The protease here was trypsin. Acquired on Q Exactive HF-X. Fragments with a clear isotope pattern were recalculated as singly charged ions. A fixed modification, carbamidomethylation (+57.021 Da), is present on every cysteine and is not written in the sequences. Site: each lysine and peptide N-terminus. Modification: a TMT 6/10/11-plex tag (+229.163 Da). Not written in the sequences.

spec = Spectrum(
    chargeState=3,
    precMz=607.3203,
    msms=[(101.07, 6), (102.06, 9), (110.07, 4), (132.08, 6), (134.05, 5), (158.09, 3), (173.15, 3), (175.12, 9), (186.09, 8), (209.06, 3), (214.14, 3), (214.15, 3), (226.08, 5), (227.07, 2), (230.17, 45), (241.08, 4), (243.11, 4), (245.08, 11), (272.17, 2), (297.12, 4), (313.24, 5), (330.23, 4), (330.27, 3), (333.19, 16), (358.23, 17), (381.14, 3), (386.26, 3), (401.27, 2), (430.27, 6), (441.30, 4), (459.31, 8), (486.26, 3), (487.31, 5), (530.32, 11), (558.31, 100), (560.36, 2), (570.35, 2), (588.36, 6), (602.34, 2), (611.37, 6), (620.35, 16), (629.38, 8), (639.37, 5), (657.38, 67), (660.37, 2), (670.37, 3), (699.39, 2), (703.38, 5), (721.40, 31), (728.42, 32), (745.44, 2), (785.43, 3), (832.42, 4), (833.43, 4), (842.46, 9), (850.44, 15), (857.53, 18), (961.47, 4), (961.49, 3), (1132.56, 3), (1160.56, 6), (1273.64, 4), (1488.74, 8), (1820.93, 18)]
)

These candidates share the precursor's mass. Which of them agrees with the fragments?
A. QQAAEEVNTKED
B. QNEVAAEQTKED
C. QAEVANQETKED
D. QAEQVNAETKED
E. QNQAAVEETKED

C = QAEVANQETKED. Matched b and y ions: 4 for A, 5 for B, 9 for C, 7 for D and 5 for E.

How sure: 99%
Peak identities: [(134.05, "y1"), (620.35, "y3"), (721.40, "y4"), (850.44, "y5"), (358.23, "b1"), (558.31, "b3"), (657.38, "b4"), (728.42, "b5"), (842.46, "b6"), (245.08, "y2-H2O"), (602.34, "y3-H2O"), (703.38, "y4-H2O"), (832.42, "y5-H2O"), (961.47, "y6-NH3"), (639.37, "b4-H2O"), (330.23, "a1"), (401.27, "a2"), (530.32, "a3"), (629.38, "a4"), (158.09, "AN-CO internal"), (186.09, "AN internal"), (243.11, "NQ internal"), (441.30, "TK-H2O internal"), (459.31, "TK internal"), (487.31, "KE internal"), (570.35, "ETK-H2O internal"), (588.36, "ETK internal"), (101.07, "immonium Q"), (102.06, "immonium E"), (230.17, "tag ion")]